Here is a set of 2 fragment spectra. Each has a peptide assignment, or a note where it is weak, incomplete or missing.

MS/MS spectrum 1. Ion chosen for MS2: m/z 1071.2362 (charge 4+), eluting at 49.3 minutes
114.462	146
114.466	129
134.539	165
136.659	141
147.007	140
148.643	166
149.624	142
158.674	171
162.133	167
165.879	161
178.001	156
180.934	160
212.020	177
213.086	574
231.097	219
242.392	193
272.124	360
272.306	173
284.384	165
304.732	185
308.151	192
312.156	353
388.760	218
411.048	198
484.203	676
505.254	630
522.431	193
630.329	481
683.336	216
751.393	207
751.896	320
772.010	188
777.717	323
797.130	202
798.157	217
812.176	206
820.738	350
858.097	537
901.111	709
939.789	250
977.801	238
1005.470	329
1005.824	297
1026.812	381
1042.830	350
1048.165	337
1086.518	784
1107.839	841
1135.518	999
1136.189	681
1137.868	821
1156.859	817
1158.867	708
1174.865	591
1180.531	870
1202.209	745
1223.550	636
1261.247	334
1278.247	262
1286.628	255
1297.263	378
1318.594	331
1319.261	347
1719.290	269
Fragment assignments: 213.086 (b2-H2O), 231.097 (b2), 272.124 (int(VGD)), 312.156 (b3-H2O), 484.203 (b5-H2O), 505.254 (y5), 630.329 (y11^2), 751.393 (y13^2), 751.896 (y13^2+i), 777.717 (y20^3), 858.097 (y22^3), 901.111 (y23^3)
Match: ETVGDLEAM[Oxidation]NEM[Oxidation]NDELQENARETELELREQLDMAGAR (60%) or other (40%)

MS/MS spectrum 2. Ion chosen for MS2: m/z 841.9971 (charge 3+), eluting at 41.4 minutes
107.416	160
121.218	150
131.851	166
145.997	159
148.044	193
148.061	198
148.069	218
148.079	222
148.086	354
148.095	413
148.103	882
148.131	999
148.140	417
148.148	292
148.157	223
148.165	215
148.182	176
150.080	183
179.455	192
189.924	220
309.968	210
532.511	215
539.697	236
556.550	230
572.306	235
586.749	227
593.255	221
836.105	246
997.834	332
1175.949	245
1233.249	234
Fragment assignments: no assignments
Match: unassigned

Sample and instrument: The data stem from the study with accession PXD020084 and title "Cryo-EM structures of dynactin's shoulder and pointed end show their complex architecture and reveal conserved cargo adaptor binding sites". The sample was obtained from Homo sapiens. Structural study of the dynactin complex combining cryo-EM with crosslinking mass spectrometry to build models of the shoulder and pointed end. Purified dynactin was crosslinked with BS3, digested, and crosslinked peptides were enriched by strong cation exchange and size exclusion chromatography fractionation before LC-MS/MS; crosslinks support subunit assignment. The sample: run type: fraction series; material: purified dynactin complex from brain; treatment: BS3 crosslinking; dose: 1.5 mM BS3; time: 2 hours crosslinking at 4 °C; extract: peptide size exclusion crosslink enrichment; fraction: SEC fraction 7. Proteolytic enzyme: trypsin. The measurements were made on Orbitrap Fusion Lumos.